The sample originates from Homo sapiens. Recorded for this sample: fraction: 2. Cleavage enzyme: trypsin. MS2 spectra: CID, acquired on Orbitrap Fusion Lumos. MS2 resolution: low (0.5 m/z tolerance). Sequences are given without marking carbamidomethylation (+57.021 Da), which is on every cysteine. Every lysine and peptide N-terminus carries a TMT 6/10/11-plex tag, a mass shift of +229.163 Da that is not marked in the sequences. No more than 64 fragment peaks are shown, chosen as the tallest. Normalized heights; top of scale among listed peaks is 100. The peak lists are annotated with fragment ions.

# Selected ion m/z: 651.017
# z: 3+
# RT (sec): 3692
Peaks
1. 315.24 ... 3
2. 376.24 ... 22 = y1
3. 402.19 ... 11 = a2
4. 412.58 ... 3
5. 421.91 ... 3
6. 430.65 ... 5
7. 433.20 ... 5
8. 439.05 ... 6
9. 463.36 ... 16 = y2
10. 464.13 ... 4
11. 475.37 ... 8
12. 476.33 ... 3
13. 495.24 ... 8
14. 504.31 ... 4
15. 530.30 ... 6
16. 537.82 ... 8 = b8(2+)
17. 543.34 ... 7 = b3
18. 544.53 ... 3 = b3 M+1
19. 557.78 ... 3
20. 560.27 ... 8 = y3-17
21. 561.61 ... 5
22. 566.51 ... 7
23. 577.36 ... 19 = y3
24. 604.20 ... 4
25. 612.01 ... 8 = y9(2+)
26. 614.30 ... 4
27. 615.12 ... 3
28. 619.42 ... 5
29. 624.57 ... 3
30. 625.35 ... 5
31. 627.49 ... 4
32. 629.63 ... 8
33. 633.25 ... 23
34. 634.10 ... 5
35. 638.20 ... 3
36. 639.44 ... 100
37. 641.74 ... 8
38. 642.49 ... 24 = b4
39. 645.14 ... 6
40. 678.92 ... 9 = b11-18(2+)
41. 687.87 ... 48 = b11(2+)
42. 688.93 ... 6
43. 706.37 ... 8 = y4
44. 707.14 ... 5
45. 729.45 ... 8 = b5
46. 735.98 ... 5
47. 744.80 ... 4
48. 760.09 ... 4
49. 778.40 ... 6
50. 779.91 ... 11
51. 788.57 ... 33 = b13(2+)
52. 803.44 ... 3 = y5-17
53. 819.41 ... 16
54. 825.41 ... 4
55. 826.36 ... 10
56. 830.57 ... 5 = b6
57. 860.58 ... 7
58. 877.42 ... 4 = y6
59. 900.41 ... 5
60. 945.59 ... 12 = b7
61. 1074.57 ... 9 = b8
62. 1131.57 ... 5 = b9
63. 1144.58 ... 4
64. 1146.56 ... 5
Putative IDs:
* SLLVSTDEGNENSK, high
PTMs: only the fixed ones | Calculated mass: 1950.0311 Da | Intensity explained: 44% | Bond coverage: 11 of 13 | Protein: 3'-5' exoribonuclease HELZ2 (HELZ2, Q9BYK8) | Species: Homo sapiens | Observed mass: 1950.029 Da | Order not fixed by the main ion series: S1-L3